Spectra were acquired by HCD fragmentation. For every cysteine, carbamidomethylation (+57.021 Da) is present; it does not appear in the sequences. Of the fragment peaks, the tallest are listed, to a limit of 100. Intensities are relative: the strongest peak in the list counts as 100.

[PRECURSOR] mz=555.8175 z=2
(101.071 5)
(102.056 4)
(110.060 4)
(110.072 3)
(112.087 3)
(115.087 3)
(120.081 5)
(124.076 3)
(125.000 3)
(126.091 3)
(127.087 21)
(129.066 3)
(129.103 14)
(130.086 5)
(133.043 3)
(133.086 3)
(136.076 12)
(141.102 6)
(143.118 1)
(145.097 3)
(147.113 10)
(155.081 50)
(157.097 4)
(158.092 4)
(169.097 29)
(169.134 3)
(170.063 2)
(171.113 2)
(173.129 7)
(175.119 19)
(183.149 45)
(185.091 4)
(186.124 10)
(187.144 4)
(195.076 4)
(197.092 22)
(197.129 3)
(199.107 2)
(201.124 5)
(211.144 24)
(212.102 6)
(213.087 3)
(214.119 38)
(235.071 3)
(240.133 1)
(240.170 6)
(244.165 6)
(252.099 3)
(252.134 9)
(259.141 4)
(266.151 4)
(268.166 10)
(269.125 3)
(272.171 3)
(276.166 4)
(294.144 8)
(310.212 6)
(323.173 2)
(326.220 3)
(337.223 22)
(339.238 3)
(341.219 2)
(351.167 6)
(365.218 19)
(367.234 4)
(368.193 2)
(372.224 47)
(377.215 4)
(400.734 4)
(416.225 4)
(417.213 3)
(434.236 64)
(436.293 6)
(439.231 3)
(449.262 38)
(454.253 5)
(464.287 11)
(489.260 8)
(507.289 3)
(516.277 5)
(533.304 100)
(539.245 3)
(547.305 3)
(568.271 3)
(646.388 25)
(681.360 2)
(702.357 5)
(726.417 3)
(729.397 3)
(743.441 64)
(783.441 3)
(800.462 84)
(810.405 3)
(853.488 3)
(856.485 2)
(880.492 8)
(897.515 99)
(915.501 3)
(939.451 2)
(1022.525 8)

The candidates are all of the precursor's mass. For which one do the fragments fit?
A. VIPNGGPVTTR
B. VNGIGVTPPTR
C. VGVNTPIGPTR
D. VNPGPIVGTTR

Option D: VNPGPIVGTTR. Count the b and y ions that match: 4 for A, 5 for B, 4 for C and 14 for D.

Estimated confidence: very strong
Assignments: [(533.304, "y5+"), (897.515, "y9+"), (800.462, "y8+"), (743.441, "y7+"), (434.236, "y4+"), (155.081, "internal PG"), (372.224, "y7++"), (183.149, "internal PI-CO"), (449.262, "y9++"), (214.119, "b2+"), (646.388, "y6+"), (211.144, "internal PI"), (197.092, "b2-NH3+"), (127.087, "internal PG-CO"), (365.218, "internal PGPI"), (175.119, "y1+"), (129.103, "internal VG-CO"), (464.287, "internal PGPIV"), (268.166, "internal GPI"), (186.124, "a2+"), (252.134, "internal PGP"), (294.144, "b3-NH3+"), (880.492, "y9-NH3+"), (351.167, "b4-NH3+"), (310.212, "internal PIV"), (212.102, "internal NP"), (516.277, "y5-NH3+"), (416.225, "y4-H2O+"), (400.734, "y8++"), (377.215, "y3+"), (367.234, "internal GPIV"), (259.141, "y2-NH3+"), (276.166, "y2+"), (157.097, "internal VG"), (158.092, "y1-NH3+"), (417.213, "y4-NH3+"), (547.305, "prec-NH3++"), (112.087, "R-NH3 immonium"), (783.441, "y8-NH3+"), (269.125, "internal NPG"), (726.417, "y7-NH3+"), (368.193, "b4+")]